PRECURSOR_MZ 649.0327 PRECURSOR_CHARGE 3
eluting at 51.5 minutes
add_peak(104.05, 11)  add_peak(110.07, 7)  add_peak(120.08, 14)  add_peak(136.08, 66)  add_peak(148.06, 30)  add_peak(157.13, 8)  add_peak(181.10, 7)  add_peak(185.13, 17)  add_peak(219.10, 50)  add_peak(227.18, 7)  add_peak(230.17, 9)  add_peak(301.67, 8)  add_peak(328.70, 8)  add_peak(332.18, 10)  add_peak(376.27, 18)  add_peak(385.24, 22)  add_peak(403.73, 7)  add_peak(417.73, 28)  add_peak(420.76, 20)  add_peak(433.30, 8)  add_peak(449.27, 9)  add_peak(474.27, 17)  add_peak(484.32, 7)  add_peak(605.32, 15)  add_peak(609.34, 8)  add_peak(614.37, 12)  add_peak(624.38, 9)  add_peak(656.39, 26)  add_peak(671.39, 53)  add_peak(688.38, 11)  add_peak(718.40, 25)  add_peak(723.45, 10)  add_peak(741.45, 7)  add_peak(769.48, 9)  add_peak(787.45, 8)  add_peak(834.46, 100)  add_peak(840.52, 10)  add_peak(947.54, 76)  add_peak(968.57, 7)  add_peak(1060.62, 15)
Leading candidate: (tmt)-DLM(ox)LPTEIVGM(ox)PIVR
Assignment confidence: high, 90%
Backbone bonds with an ion: 5 of 14
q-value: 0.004
From protein: Pantothenate synthetase (panC, A0ABX6NH73)
Residues: 163-177
Protein's organism: Oceanidesulfovibrio marinus
Observed mass: 1944.076 Da
Interpreted peaks:
718.40,b4
605.32,b3
688.38,y6
104.05,imm M
723.45,y7-64
624.38,y6-64
230.17,cleaved tag
787.45,y7
484.32,y4

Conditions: Derived from Oceanidesulfovibrio marinus. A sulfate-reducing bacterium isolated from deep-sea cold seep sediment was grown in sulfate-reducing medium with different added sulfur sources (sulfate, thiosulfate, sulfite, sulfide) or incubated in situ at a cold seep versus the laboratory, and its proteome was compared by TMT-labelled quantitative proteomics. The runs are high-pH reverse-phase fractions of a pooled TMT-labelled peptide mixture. The sample: run type: fraction series; strain: CS1; material: cells. Protease for the digest: trypsin. Spectra were recorded on Q Exactive Plus using HCD fragmentation.